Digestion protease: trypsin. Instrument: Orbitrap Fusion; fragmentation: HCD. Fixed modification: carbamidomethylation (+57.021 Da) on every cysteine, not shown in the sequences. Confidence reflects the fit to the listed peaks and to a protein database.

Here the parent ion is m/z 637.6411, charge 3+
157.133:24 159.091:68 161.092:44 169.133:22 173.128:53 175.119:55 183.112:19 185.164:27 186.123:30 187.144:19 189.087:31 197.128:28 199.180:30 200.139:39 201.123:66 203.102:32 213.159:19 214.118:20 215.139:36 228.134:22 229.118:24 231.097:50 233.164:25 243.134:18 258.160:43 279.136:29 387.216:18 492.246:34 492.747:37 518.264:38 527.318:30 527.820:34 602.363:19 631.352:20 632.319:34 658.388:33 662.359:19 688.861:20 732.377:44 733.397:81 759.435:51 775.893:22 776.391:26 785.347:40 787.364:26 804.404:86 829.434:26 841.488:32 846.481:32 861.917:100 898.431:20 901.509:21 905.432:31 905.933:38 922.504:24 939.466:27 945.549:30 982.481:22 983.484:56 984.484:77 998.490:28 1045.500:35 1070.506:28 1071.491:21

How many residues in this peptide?
Residue count: 17.

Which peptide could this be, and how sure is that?
TSDGSSLIDFDAEEIRR
Estimated probability: 0.99

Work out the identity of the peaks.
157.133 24 ?
159.091 68 ?
161.092 44 a2
169.133 22 ?
173.128 53 ?
175.119 55 y1
183.112 19 ?
185.164 27 ?
186.123 30 ?
187.144 19 ?
189.087 31 b2
197.128 28 ?
199.180 30 ?
200.139 39 ?
201.123 66 ?
203.102 32 ?
213.159 19 ?
214.118 20 ?
215.139 36 ?
228.134 22 ?
229.118 24 ?
231.097 50 ?
233.164 25 ?
243.134 18 ?
258.160 43 ?
279.136 29 ?
387.216 18 y6^2
492.246 34 ?
492.747 37 ?
518.264 38 y8^2
527.318 30 ?
527.820 34 ?
602.363 19 ?
631.352 20 ?
632.319 34 y10^2
658.388 33 ?
662.359 19 ?
688.861 20 y11^2
732.377 44 y12^2
733.397 81 ?
759.435 51 ?
775.893 22 y13^2
776.391 26 y13^2 isotope
785.347 40 ?
787.364 26 ?
804.404 86 y14^2
829.434 26 ?
841.488 32 ?
846.481 32 ?
861.917 100 y15^2
898.431 20 ?
901.509 21 ?
905.432 31 y16^2
905.933 38 y16^2 isotope
922.504 24 ?
939.466 27 ?
945.549 30 ?
982.481 22 ?
983.484 56 ?
984.484 77 ?
998.490 28 ?
1045.500 35 ?
1070.506 28 ?
1071.491 21 ?

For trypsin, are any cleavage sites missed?
Number missed: 1, directly after R16.

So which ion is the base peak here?
m/z: 861.917 | Ion: y15^2 | Description: the last 15 residues (DGSSLIDFDAEEIRR), charge 2+

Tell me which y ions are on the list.
y1, y6, y8, y10, y11, y12, y13, y14, y15 and y16.

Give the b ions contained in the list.
b2.